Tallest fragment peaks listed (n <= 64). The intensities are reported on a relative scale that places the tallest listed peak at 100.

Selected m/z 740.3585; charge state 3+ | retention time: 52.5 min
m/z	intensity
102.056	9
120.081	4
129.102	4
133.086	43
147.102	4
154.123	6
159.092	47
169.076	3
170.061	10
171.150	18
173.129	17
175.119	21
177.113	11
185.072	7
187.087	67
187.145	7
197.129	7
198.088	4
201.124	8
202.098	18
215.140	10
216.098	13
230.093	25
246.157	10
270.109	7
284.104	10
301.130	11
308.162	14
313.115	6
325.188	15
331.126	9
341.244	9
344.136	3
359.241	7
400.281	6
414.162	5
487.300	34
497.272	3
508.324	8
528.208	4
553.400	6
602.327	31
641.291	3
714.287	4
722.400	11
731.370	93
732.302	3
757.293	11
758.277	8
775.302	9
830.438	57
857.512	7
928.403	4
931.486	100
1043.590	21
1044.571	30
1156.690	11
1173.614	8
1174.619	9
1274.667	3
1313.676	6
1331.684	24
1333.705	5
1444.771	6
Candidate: no confident match

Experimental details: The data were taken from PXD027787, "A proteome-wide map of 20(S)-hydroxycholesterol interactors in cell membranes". The specimen is from Mus musculus. Experimental condition: strain: NIH3T3; material: cell lysate; extract: biotinylated 20(S)-hydroxycholesterol probe pulldown. Digested with trypsin. Fragmentation method: HCD.